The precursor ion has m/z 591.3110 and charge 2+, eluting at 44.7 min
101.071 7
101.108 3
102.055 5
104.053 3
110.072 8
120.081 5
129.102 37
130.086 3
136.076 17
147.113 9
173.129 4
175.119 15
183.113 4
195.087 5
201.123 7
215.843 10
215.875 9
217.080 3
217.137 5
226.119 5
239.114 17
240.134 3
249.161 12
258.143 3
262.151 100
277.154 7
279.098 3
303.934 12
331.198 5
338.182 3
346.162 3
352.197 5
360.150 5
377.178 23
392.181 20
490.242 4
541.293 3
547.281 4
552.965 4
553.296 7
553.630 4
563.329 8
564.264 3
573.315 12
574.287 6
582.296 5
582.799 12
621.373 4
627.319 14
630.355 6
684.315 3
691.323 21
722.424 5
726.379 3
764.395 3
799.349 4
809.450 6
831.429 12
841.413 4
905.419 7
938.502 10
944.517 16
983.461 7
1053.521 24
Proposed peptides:
1. KDESTGLIYR - 0.99
Chemical formula: C51H84N14O18
Calculated mass: 1180.6088 Da
Precursor error: -1.1 ppm
Matched intensity: 18%
Bond coverage: 7 of 9
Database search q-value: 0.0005
Organism: Mus musculus
Peak assignments: 101.108 -> a(1)+; 102.055 -> imm(E); 136.076 -> imm(Y); 175.119 -> y(1)+; 226.119 -> b(2)-H2O+; 338.182 -> y(2)+; 582.799 -> prec-NH3++; 621.373 -> y(5)+; 722.424 -> y(6)+; 809.450 -> y(7)+; 938.502 -> y(8)+; 1053.521 -> y(9)+

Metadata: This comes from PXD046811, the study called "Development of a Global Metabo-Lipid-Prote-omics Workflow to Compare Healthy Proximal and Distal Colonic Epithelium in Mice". Material from Mus musculus was analysed. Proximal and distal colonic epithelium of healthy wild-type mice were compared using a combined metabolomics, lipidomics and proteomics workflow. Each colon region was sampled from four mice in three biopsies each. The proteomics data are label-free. The sample: genotype: wild type; health: healthy. Digestion of the proteins employed trypsin. The instrument in this experiment was Q Exactive HF-X; ions were fragmented by HCD.